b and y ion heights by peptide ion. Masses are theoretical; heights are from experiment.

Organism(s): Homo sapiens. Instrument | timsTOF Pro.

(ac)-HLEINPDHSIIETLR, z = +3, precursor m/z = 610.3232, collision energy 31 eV
- 293.161[680] "b2"
- 389.251[132] "y3"
- 422.203[659] "b3"
- 431.209[478] "b7^2"
- 484.780[878] "y8^2"
- 499.738[587] "b8^2"
- 518.293[796] "y4"
- 535.287[467] "b4"
- 542.293[335] "y9^2"
- 543.254[686] "b9^2"
- 590.820[571] "y10^2"
- 599.796[467] "b10^2"
- 631.377[856] "y5"
- 647.841[236] "y11^2"
- 649.330[758] "b5"
- 704.383[198] "y12^2"
- 720.859[467] "b12^2"
- 744.461[999] "y6"
- 746.383[252] "b6"
- 768.904[318] "y13^2"
- 771.383[252] "b13^2"
- 825.446[379] "y14^2"
- 831.493[719] "y7"
- 861.410[472] "b7"
- 968.552[423] "y8"
- 998.469[230] "b8"
- 1294.675[126] "y11"

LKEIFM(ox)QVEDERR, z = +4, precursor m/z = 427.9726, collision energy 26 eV
- 230.635[999] "y3^2"
- 242.186[342] "b2"
- 288.148[219] "y4^2"
- 331.220[253] "y2"
- 371.229[356] "b3"
- 402.204[595] "y6^2"
- 460.263[527] "y3"
- 466.233[732] "y7^2"
- 484.313[322] "b4"
- 575.290[68] "y4"
- 613.285[472] "y9^2"
- 625.310[322] "b10^2"
- 631.381[452] "b5"
- 704.332[342] "y5"
- 734.348[698] "y11^2"
- 803.401[322] "y6"
- 906.475[294] "b7"

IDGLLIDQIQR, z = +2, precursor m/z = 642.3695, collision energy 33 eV
- 229.118[227] "b2"
- 286.140[615] "b3"
- 399.224[745] "b4"
- 416.262[265] "y3"
- 512.308[434] "b5"
- 544.320[411] "y4"
- 625.392[173] "b6"
- 659.347[365] "y5"
- 740.419[423] "b7"
- 772.431[999] "y6"
- 868.477[127] "b8"
- 885.515[526] "y7"
- 998.599[196] "y8"
- 1055.621[85] "y9"
- 1170.648[42] "y10"

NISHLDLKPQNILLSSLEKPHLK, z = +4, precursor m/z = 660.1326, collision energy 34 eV
- 228.134[834] "b2"
- 260.197[448] "y2"
- 315.166[344] "b3"
- 397.256[448] "y3"
- 432.769[517] "y7^2"
- 452.225[400] "b4"
- 476.285[179] "y8^2"
- 494.309[985] "y4"
- 509.788[427] "b9^2"
- 519.801[538] "y9^2"
- 565.309[462] "b5"
- 573.817[565] "b10^2"
- 576.343[496] "y10^2"
- 622.404[544] "y5"
- 630.838[627] "b11^2"
- 632.885[289] "y11^2"
- 680.336[737] "b6"
- 687.380[999] "b12^2"
- 743.922[76] "b13^2"
- 751.446[324] "y6"
- 793.420[186] "b7"
- 800.464[69] "b14^2"
- 810.478[586] "y14^2"
- 843.981[882] "b15^2"
- 859.004[668] "y15^2"
- 864.530[365] "y7"
- 921.515[158] "b8"
- 923.051[172] "y16^2"
- 951.562[372] "y8"
- 1037.107[455] "y18^2"
- 1038.594[358] "y9"
- 1093.649[627] "y19^2"
- 1151.678[158] "y10"